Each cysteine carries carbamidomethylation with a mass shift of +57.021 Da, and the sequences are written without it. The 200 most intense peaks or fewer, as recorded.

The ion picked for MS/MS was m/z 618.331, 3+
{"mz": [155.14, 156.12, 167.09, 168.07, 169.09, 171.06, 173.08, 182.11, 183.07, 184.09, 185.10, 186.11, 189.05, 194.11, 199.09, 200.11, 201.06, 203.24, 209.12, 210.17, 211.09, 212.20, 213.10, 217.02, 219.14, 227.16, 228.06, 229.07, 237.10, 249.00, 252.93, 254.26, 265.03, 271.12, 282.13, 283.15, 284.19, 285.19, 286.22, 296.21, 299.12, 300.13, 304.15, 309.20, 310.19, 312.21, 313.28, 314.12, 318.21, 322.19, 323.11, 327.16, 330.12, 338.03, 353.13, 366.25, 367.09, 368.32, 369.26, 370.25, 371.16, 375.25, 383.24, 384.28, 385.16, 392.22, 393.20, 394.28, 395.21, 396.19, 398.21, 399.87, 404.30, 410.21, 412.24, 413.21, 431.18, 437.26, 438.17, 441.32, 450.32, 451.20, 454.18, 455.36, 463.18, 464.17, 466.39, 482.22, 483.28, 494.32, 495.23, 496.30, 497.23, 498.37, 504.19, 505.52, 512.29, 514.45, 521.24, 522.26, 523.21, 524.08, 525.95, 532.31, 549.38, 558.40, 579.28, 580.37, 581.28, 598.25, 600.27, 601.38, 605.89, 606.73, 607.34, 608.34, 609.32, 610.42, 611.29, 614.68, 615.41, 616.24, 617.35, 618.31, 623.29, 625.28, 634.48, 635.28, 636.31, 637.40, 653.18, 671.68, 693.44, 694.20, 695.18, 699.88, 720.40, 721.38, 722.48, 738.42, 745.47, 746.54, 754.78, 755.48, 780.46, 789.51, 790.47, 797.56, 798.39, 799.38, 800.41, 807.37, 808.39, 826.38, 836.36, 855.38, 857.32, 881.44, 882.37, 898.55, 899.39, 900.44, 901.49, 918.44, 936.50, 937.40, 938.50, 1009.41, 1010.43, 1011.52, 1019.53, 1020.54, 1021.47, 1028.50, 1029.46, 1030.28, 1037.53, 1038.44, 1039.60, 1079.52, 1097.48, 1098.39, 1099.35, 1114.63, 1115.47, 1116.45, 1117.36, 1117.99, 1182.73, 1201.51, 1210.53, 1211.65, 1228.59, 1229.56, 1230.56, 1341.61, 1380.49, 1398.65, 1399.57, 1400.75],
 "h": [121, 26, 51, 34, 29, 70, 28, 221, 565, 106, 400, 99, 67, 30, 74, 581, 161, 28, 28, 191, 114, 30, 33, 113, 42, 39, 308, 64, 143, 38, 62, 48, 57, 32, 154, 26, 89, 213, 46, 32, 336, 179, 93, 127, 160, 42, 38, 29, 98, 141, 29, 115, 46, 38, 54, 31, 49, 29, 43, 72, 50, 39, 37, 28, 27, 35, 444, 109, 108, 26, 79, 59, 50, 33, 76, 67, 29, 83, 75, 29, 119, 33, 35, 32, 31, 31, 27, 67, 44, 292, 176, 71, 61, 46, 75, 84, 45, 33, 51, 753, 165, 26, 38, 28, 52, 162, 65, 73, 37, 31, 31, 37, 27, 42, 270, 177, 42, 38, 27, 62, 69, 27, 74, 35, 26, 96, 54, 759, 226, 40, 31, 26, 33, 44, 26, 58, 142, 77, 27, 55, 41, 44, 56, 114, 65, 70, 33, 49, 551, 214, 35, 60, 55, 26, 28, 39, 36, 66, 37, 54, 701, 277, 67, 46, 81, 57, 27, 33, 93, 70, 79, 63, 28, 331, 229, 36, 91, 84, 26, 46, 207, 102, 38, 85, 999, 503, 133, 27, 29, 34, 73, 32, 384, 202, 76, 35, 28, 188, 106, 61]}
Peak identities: 185.10 [y1], 322.19 [y2], 393.20 [y3], 522.26 [y4], 635.28 [y5], 318.21 [y5(2+)], 798.39 [y6], 899.39 [y7], 450.32 [y7(2+)], 1028.50 [y8], 1115.47 [y9], 558.40 [y9(2+)], 1228.59 [y10], 1341.61 [y11], 1398.65 [y12], 228.06 [b2], 327.16 [b3], 512.29 [b5], 625.28 [b6], 738.42 [b7], 304.15 [y2-H2O], 881.44 [y7-H2O], 1010.43 [y8-H2O], 1097.48 [y9-H2O], 210.17 [b2-H2O], 309.20 [b3-H2O], 310.19 [b3-NH3], 437.26 [b4-H2O], 494.32 [b5-H2O], 607.34 [b6-H2O], 720.40 [b7-H2O], 936.50 [b9-H2O], 1037.53 [b10-H2O], 200.11 [a2], 299.12 [a3], 394.28 [y3+i], 523.21 [y4+i], 636.31 [y5+i], 799.38 [y6+i], 900.44 [y7+i], 937.40 [b9-H2O+i], 1011.52 [y8-H2O+i], 1029.46 [y8+i], 1098.39 [y9-H2O+i], 1116.45 [y9+i], 1229.56 [y10+i], 1399.57 [y12+i]
Possible identities: {"QVVQGLLSETYLEAHR(+10)": "99%"}
Modifications: a heavy SILAC label on R16; Calculated mass: 1851.9718 Da; Source protein: DNA replication licensing factor MCM7 (MCM7, P33993); Species: Homo sapiens; Neutral mass: 1851.971 Da

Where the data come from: This sample is of Homo sapiens origin. For these measurements the instrument was Orbitrap Fusion. The fragment scans are low resolution (about ±0.5 m/z).